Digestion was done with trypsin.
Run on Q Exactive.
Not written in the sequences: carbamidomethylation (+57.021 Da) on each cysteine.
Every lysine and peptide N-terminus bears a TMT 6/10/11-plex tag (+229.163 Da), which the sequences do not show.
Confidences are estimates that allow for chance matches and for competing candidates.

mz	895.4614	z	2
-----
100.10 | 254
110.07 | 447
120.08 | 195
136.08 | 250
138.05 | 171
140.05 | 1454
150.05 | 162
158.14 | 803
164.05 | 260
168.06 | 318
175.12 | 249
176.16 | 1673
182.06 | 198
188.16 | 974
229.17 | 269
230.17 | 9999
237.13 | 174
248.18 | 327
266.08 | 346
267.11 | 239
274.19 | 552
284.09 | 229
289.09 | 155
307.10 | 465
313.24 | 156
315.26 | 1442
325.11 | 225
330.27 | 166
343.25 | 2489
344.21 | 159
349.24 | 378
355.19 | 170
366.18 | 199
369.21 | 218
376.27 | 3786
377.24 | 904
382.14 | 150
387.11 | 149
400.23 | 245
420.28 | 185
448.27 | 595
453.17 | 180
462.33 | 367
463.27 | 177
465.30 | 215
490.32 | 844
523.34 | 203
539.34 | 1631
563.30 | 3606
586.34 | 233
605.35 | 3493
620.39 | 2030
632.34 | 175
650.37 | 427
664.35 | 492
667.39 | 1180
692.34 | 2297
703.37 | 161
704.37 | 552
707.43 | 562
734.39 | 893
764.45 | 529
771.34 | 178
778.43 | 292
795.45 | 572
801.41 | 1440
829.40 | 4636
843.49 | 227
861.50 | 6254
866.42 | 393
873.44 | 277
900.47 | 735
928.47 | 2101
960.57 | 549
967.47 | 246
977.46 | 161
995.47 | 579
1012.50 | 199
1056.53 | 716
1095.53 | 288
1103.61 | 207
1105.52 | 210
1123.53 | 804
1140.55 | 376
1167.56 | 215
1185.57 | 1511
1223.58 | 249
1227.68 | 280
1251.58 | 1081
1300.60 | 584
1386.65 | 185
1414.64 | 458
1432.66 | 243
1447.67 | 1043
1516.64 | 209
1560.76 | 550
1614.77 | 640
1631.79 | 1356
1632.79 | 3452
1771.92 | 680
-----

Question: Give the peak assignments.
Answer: 376.27 = y1 +K, 539.34 = y2 +Y, 667.39 = y3 +Q, 795.45 = y4 +Q, 1056.53 = y6 +CT, 1185.57 = y7 +E, 1300.60 = y8 +D, 1447.67 = y9 +F, 343.25 = b1 +L, 490.32 = b2 +F, 605.35 = b3 +D, 734.39 = b4 +E, 995.47 = b6 +CT, 1123.53 = b7 +Q, 1251.58 = b8 +Q, 1414.64 = b9 +Y, 650.37 = y3-NH3, 778.43 = y4-NH3, 1167.56 = y7-H2O, 977.46 = b6-H2O, 1105.52 = b7-H2O, 315.26 = a1, 462.33 = a2, 967.47 = a6, 1095.53 = a7, 1223.58 = a8, 1386.65 = a9, 120.08 = F immonium, 136.08 = Y immonium, 230.17 = intact tag

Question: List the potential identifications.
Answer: LFDECTQQYK [99%]